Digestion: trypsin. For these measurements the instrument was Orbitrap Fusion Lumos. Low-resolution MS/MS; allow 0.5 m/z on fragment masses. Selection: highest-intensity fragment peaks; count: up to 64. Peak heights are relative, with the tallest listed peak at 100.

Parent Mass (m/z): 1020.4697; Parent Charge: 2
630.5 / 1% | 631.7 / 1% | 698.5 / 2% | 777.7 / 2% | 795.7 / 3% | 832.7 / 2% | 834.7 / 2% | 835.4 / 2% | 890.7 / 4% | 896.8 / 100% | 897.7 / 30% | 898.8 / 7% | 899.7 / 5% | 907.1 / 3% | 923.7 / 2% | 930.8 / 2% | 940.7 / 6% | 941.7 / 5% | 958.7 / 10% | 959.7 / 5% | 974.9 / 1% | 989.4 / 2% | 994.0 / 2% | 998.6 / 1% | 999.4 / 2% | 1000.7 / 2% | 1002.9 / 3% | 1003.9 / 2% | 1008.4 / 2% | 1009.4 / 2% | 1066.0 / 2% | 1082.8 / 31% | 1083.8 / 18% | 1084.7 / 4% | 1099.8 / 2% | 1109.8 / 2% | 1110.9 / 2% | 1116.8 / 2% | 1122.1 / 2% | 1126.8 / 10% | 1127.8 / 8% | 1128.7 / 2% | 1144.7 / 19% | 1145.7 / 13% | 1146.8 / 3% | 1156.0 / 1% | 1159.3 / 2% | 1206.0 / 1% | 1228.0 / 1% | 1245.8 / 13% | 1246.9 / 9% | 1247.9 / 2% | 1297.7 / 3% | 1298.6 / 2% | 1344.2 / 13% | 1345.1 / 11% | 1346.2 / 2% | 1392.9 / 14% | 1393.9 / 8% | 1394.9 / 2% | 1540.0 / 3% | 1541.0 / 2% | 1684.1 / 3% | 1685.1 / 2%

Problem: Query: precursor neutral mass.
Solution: Evaluating 2 × (m/z − 1.00728) gives 2038.925 Da.

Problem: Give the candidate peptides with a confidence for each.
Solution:
#1 DQIGSFFYWPTTM(ox)FQR | near certain, 99%

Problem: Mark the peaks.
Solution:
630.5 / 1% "?" | 631.7 / 1% "?" | 698.5 / 2% "y5" | 777.7 / 2% "?" | 795.7 / 3% "b7" | 832.7 / 2% "?" | 834.7 / 2% "?" | 835.4 / 2% "?" | 890.7 / 4% "?" | 896.8 / 100% "y7" | 897.7 / 30% "y7 13C" | 898.8 / 7% "?" | 899.7 / 5% "?" | 907.1 / 3% "?" | 923.7 / 2% "?" | 930.8 / 2% "?" | 940.7 / 6% "b8-H2O" | 941.7 / 5% "?" | 958.7 / 10% "b8" | 959.7 / 5% "b8 13C" | 974.9 / 1% "?" | 989.4 / 2% "?" | 994.0 / 2% "?" | 998.6 / 1% "?" | 999.4 / 2% "?" | 1000.7 / 2% "?" | 1002.9 / 3% "?" | 1003.9 / 2% "?" | 1008.4 / 2% "?" | 1009.4 / 2% "?" | 1066.0 / 2% "?" | 1082.8 / 31% "y8" | 1083.8 / 18% "y8 13C" | 1084.7 / 4% "?" | 1099.8 / 2% "?" | 1109.8 / 2% "?" | 1110.9 / 2% "?" | 1116.8 / 2% "?" | 1122.1 / 2% "?" | 1126.8 / 10% "b9-H2O" | 1127.8 / 8% "?" | 1128.7 / 2% "?" | 1144.7 / 19% "b9" | 1145.7 / 13% "b9 13C" | 1146.8 / 3% "?" | 1156.0 / 1% "?" | 1159.3 / 2% "?" | 1206.0 / 1% "?" | 1228.0 / 1% "?" | 1245.8 / 13% "y9" | 1246.9 / 9% "y9 13C" | 1247.9 / 2% "?" | 1297.7 / 3% "?" | 1298.6 / 2% "?" | 1344.2 / 13% "?" | 1345.1 / 11% "?" | 1346.2 / 2% "?" | 1392.9 / 14% "y10" | 1393.9 / 8% "y10 13C" | 1394.9 / 2% "?" | 1540.0 / 3% "y11" | 1541.0 / 2% "y11 13C" | 1684.1 / 3% "y13" | 1685.1 / 2% "y13 13C"